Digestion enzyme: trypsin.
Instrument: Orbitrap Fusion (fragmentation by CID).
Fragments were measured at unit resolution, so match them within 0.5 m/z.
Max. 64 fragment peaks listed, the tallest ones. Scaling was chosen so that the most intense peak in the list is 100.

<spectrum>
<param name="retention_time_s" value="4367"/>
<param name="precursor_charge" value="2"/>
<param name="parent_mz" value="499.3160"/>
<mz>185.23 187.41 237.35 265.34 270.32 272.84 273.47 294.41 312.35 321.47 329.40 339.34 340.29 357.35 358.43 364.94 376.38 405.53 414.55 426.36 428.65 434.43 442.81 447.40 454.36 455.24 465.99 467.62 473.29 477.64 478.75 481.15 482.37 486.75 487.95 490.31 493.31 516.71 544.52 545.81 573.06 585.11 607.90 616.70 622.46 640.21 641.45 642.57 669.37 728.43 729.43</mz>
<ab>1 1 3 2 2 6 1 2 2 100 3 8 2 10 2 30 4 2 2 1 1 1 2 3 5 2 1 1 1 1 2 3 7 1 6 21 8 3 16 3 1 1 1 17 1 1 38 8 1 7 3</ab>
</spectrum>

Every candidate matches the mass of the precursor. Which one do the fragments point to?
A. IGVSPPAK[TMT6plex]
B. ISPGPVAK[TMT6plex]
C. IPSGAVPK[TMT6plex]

A: IGVSPPAK[TMT6plex]. Per candidate, the matched b and y ions number 13 for A, 4 for B and 5 for C.

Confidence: secure
Interpreted peaks:
270.32	b(3)
321.47	y(4)^2
339.34	b(4)-H2O
357.35	b(4)
364.94	y(5)^2
376.38	y(1)
447.40	y(2)
454.36	b(5)
455.24	b(5) M+1
490.31	parent-H2O^2
544.52	y(3)
641.45	y(4)
642.57	y(4) M+1
728.43	y(5)
729.43	y(5) M+1